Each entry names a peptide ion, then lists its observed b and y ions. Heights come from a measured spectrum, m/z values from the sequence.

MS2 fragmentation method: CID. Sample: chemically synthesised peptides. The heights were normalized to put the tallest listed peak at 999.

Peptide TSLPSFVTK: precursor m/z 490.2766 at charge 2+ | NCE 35
[147.113]=2 [y(1)+]
[189.087]=79 [b(2)+]
[248.160]=12 [y(2)+]
[302.171]=63 [b(3)+]
[339.695]=31 [y(6)++]
[347.229]=5 [y(3)+]
[396.237]=308 [y(7)++]
[399.224]=5 [b(4)+]
[439.753]=3 [y(8)++]
[494.297]=1 [y(4)+]
[581.329]=19 [y(5)+]
[633.324]=2 [b(6)+]
[678.382]=999 [y(6)+]
[732.393]=6 [b(7)+]
[791.466]=245 [y(7)+]
[833.440]=6 [b(8)+]
[878.498]=13 [y(8)+]

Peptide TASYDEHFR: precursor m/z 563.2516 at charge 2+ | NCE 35
[173.092]=49 [b(2)+]
[175.119]=17 [y(1)+]
[260.124]=25 [b(3)+]
[294.648]=3 [y(4)++]
[322.187]=104 [y(2)+]
[352.162]=17 [y(5)++]
[402.662]=2 [b(7)++]
[423.187]=6 [b(4)+]
[433.693]=65 [y(6)++]
[459.246]=101 [y(3)+]
[476.196]=7 [b(8)++]
[477.209]=999 [y(7)++]
[512.728]=135 [y(8)++]
[538.214]=39 [b(5)+]
[588.289]=127 [y(4)+]
[667.257]=8 [b(6)+]
[703.316]=234 [y(5)+]
[804.316]=63 [b(7)+]
[866.379]=171 [y(6)+]
[951.384]=35 [b(8)+]
[953.411]=402 [y(7)+]
[1024.448]=5 [y(8)+]

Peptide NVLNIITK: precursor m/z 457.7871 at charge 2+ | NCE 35
[147.113]=5 [y(1)+]
[214.119]=259 [b(2)+]
[248.160]=29 [y(2)+]
[327.203]=47 [b(3)+]
[351.231]=2 [y(6)++]
[361.245]=12 [y(3)+]
[400.766]=22 [y(7)++]
[441.246]=31 [b(4)+]
[474.329]=14 [y(4)+]
[554.330]=7 [b(5)+]
[588.372]=93 [y(5)+]
[667.414]=24 [b(6)+]
[701.456]=999 [y(6)+]
[768.461]=13 [b(7)+]
[800.524]=3 [y(7)+]

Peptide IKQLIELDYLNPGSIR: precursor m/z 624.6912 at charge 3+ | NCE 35
[175.119]=1 [y(1)+]
[242.168]=16 [b(4)++]
[242.186]=16 [b(2)+]
[265.158]=205 [y(5)++]
[288.203]=23 [y(2)+]
[298.710]=1 [b(5)++]
[322.180]=87 [y(6)++]
[363.231]=9 [b(6)++]
[370.245]=22 [b(3)+]
[375.235]=34 [y(3)+]
[378.722]=26 [y(7)++]
[419.773]=17 [b(7)++]
[432.257]=86 [y(4)+]
[460.253]=51 [y(8)++]
[477.287]=49 [b(8)++]
[483.329]=131 [b(4)+]
[517.767]=65 [y(9)++]
[529.309]=999 [y(5)+]
[558.819]=175 [b(9)++]
[574.309]=70 [y(10)++]
[596.413]=173 [b(5)+]
[615.361]=234 [b(10)++]
[638.830]=64 [y(11)++]
[643.352]=589 [y(6)+]
[672.382]=527 [b(11)++]
[695.372]=70 [y(12)++]
[720.909]=12 [b(12)++]
[725.456]=84 [b(6)+]
[749.419]=33 [b(13)++]
[751.914]=6 [y(13)++]
[756.436]=152 [y(7)+]
[792.935]=11 [b(14)++]
[815.944]=37 [y(14)++]
[838.540]=63 [b(7)+]
[849.477]=11 [b(15)++]
[879.991]=12 [y(15)++]
[919.500]=55 [y(8)+]
[953.567]=72 [b(8)+]
[1034.526]=50 [y(9)+]
[1116.630]=127 [b(9)+]
[1147.611]=2 [y(10)+]
[1229.714]=48 [b(10)+]
[1343.757]=64 [b(11)+]

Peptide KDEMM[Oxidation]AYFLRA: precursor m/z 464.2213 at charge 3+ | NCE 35
[180.124]=3 [y(3)++]
[187.090]=8 [b(3)++]
[244.129]=8 [b(2)+]
[246.156]=56 [y(2)+]
[252.610]=6 [b(4)++]
[253.658]=125 [y(4)++]
[326.127]=211 [b(5)++]
[335.190]=224 [y(5)++]
[359.240]=418 [y(3)+]
[361.646]=356 [b(6)++]
[370.708]=51 [y(6)++]
[373.172]=116 [b(3)+]
[443.178]=650 [b(7)++]
[444.226]=117 [y(7)++]
[504.212]=90 [b(4)+]
[506.309]=999 [y(4)+]
[509.746]=14 [y(8)++]
[516.712]=149 [b(8)++]
[573.254]=33 [b(9)++]
[574.267]=36 [y(9)++]
[651.248]=540 [b(5)+]
[651.305]=540 [b(10)++]
[669.372]=538 [y(5)+]
[722.285]=461 [b(6)+]
[740.409]=125 [y(6)+]
[885.348]=107 [b(7)+]
[887.444]=16 [y(7)+]
[1018.485]=2 [y(8)+]
[1032.417]=7 [b(8)+]

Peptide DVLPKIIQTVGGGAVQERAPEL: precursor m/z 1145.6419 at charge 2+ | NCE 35
[328.187]=3 [b(3)+]
[358.197]=15 [y(3)+]
[425.239]=9 [b(4)+]
[429.234]=11 [y(4)+]
[553.334]=13 [b(5)+]
[585.336]=97 [y(5)+]
[592.307]=2 [y(12)++]
[666.419]=106 [b(6)+]
[675.393]=3 [b(14)++]
[692.365]=3 [y(14)++]
[714.378]=73 [y(6)+]
[724.927]=6 [b(15)++]
[756.394]=7 [y(15)++]
[779.503]=55 [b(7)+]
[842.437]=164 [y(7)+]
[853.478]=6 [b(17)++]
[869.478]=4 [y(17)++]
[907.561]=52 [b(8)+]
[931.528]=79 [b(18)++]
[933.526]=20 [y(18)++]
[941.505]=121 [y(8)+]
[967.047]=152 [b(19)++]
[982.052]=999 [y(19)++]
[1008.609]=35 [b(9)+]
[1012.542]=76 [y(9)+]
[1015.573]=88 [b(20)++]
[1038.594]=187 [y(20)++]
[1069.564]=111 [y(10)+]
[1080.095]=287 [b(21)++]
[1088.128]=651 [y(21)++]
[1107.677]=78 [b(10)+]
[1126.585]=204 [y(11)+]
[1164.699]=16 [b(11)+]
[1183.607]=733 [y(12)+]
[1221.720]=15 [b(12)+]
[1278.742]=13 [b(13)+]
[1282.675]=211 [y(13)+]
[1349.779]=27 [b(14)+]
[1383.723]=303 [y(14)+]
[1448.847]=62 [b(15)+]
[1511.781]=289 [y(15)+]
[1576.906]=35 [b(16)+]
[1624.865]=391 [y(16)+]
[1705.948]=39 [b(17)+]
[1737.949]=149 [y(17)+]
[1862.049]=15 [b(18)+]
[1866.044]=17 [y(18)+]
[1933.087]=18 [b(19)+]
[1963.097]=59 [y(19)+]

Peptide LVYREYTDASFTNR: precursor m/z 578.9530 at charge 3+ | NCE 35
[175.119]=652 [y(1)+]
[213.160]=110 [b(2)+]
[269.143]=90 [y(4)++]
[289.162]=104 [y(2)+]
[312.659]=54 [y(5)++]
[331.187]=10 [b(5)++]
[348.177]=34 [y(6)++]
[376.223]=16 [b(3)+]
[390.210]=507 [y(3)+]
[405.691]=76 [y(7)++]
[412.719]=63 [b(6)++]
[456.215]=71 [y(8)++]
[463.243]=188 [b(7)++]
[520.756]=209 [b(8)++]
[532.324]=110 [b(4)+]
[537.278]=647 [y(4)+]
[556.275]=776 [b(9)++]
[599.791]=316 [b(10)++]
[602.267]=4 [y(10)++]
[624.310]=604 [y(5)+]
[661.367]=63 [b(5)+]
[673.325]=123 [b(11)++]
[680.318]=33 [y(11)++]
[695.347]=175 [y(6)+]
[723.849]=53 [b(12)++]
[761.850]=999 [y(12)++]
[810.374]=117 [y(7)+]
[811.384]=82 [y(13)++]
[824.430]=79 [b(6)+]
[911.422]=75 [y(8)+]
[925.478]=84 [b(7)+]
[1040.505]=57 [b(8)+]
[1111.542]=45 [b(9)+]
[1198.574]=22 [b(10)+]

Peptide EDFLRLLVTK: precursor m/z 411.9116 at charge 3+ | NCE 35
[147.113]=15 [y(1)+]
[174.118]=26 [y(3)++]
[230.660]=30 [y(4)++]
[245.077]=5 [b(2)+]
[248.160]=53 [y(2)+]
[287.202]=55 [y(5)++]
[347.229]=999 [y(3)+]
[365.253]=594 [y(6)++]
[387.711]=4 [b(6)++]
[392.145]=9 [b(3)+]
[421.795]=230 [y(7)++]
[444.253]=5 [b(7)++]
[460.313]=202 [y(4)+]
[493.787]=1 [b(8)++]
[495.329]=107 [y(8)++]
[505.229]=1 [b(4)+]
[552.842]=7 [y(9)++]
[573.397]=64 [y(5)+]

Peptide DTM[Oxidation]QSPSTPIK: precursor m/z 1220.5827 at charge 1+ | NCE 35
[357.250]=51 [y(3)+]
[364.117]=13 [b(3)+]
[458.297]=57 [y(4)+]
[492.176]=56 [b(4)+]
[545.329]=22 [y(5)+]
[579.208]=138 [b(5)+]
[642.382]=908 [y(6)+]
[676.261]=35 [b(6)+]
[729.414]=338 [y(7)+]
[763.293]=16 [b(7)+]
[857.473]=71 [y(8)+]
[864.340]=209 [b(8)+]
[961.393]=6 [b(9)+]
[1004.508]=66 [y(9)+]
[1074.477]=141 [b(10)+]
[1105.556]=999 [y(10)+]

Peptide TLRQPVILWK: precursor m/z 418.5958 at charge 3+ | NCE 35
[147.113]=22 [y(1)+]
[167.100]=1 [y(2)++]
[186.124]=5 [b(3)++]
[215.139]=87 [b(2)+]
[223.642]=10 [y(3)++]
[250.153]=36 [b(4)++]
[280.184]=79 [y(4)++]
[298.679]=201 [b(5)++]
[333.192]=53 [y(2)+]
[348.214]=850 [b(6)++]
[371.240]=24 [b(3)+]
[378.244]=176 [y(6)++]
[404.756]=222 [b(7)++]
[442.274]=1 [y(7)++]
[446.276]=229 [y(3)+]
[461.298]=27 [b(8)++]
[499.299]=134 [b(4)+]
[520.324]=297 [y(8)++]
[554.337]=28 [b(9)++]
[559.360]=999 [y(4)+]
[576.866]=55 [y(9)++]
[596.352]=4 [b(5)+]
[658.429]=20 [y(5)+]
[695.420]=70 [b(6)+]
[755.481]=20 [y(6)+]
[808.504]=9 [b(7)+]
[921.588]=1 [b(8)+]

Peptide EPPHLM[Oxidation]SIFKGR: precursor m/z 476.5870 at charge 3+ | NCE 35
[175.119]=37 [y(1)+]
[180.621]=16 [y(3)++]
[227.103]=25 [b(2)+]
[231.111]=16 [b(4)++]
[232.140]=32 [y(2)+]
[254.156]=86 [y(4)++]
[287.653]=6 [b(5)++]
[310.698]=66 [y(5)++]
[354.214]=117 [y(6)++]
[360.235]=103 [y(3)+]
[361.171]=62 [b(6)++]
[404.687]=12 [b(7)++]
[427.731]=543 [y(7)++]
[461.214]=75 [b(4)+]
[461.229]=75 [b(8)++]
[484.273]=407 [y(8)++]
[507.304]=426 [y(4)+]
[552.803]=250 [y(9)++]
[574.298]=24 [b(5)+]
[601.329]=999 [y(10)++]
[620.388]=41 [y(5)+]
[627.321]=40 [b(11)++]
[707.420]=76 [y(6)+]
[721.334]=6 [b(6)+]
[808.366]=8 [b(7)+]
[854.455]=25 [y(7)+]
[921.450]=3 [b(8)+]
[967.539]=2 [y(8)+]

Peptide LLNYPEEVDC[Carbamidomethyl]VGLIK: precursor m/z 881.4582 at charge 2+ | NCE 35
[260.197]=9 [y(2)+]
[341.218]=77 [b(3)+]
[373.281]=9 [y(3)+]
[402.718]=1 [y(7)++]
[430.302]=51 [y(4)+]
[452.252]=1 [y(8)++]
[504.282]=121 [b(4)+]
[516.773]=3 [y(9)++]
[529.371]=11 [y(5)+]
[581.295]=1 [y(10)++]
[601.334]=13 [b(5)+]
[629.821]=183 [y(11)++]
[689.401]=41 [y(6)+]
[711.353]=85 [y(12)++]
[730.377]=13 [b(6)+]
[768.374]=112 [y(13)++]
[804.428]=117 [y(7)+]
[824.916]=25 [y(14)++]
[859.420]=26 [b(7)+]
[903.497]=62 [y(8)+]
[958.488]=36 [b(8)+]
[1032.539]=51 [y(9)+]
[1073.515]=18 [b(9)+]
[1161.582]=35 [y(10)+]
[1233.546]=6 [b(10)+]
[1258.635]=999 [y(11)+]
[1332.614]=30 [b(11)+]
[1389.635]=16 [b(12)+]
[1421.698]=97 [y(12)+]
[1502.720]=23 [b(13)+]
[1535.741]=35 [y(13)+]
[1615.804]=15 [b(14)+]